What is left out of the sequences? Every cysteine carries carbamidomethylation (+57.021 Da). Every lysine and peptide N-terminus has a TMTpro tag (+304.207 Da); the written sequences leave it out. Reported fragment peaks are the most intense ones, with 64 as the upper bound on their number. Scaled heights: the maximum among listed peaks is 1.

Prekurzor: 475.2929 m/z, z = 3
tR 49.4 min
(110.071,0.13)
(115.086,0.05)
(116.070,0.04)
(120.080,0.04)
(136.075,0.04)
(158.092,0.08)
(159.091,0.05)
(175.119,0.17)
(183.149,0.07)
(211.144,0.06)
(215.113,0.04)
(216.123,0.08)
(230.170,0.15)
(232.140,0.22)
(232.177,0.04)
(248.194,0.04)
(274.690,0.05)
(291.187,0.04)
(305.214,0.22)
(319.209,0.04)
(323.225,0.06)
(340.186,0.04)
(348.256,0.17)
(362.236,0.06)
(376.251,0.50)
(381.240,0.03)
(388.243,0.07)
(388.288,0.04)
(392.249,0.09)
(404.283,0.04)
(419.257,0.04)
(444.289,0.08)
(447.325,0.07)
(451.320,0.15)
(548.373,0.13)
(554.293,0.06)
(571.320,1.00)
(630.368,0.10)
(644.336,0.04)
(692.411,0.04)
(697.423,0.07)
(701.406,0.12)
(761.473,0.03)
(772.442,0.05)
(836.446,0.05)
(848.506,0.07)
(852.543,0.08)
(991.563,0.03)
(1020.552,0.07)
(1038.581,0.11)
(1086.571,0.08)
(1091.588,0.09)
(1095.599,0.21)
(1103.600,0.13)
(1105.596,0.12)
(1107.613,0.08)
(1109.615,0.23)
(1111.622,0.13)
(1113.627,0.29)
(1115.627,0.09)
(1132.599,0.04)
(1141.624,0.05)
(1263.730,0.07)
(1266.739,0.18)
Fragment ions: 451.320 is y1+; 548.373 is y2+; 274.690 is y2++; 630.368 is b2-NH3+; 701.406 is b3-NH3+; 772.442 is b4-NH3+; 159.091 is imm. W; 305.214 is whole tag
Sequences that fit:
* RWAASPK [85%]
* another sequence or form [15%]
Modifications: only the fixed ones | Molecular formula: C53[13C]14H108N14[15N]4O15 | Share of listed intensity explained: 13% | Backbone bonds with an ion: 2 of 6 | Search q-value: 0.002 | Residues the ladder does not order: R1-S5

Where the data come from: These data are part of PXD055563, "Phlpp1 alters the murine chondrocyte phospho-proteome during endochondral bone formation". The sample was taken from Mus musculus. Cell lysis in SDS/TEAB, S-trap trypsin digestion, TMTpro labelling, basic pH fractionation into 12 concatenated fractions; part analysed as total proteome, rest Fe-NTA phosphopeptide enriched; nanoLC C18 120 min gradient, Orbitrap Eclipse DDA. Conditions of this sample: material: chondrocytes; extract: total protein (unenriched); fraction: 05. Digestion was done with trypsin.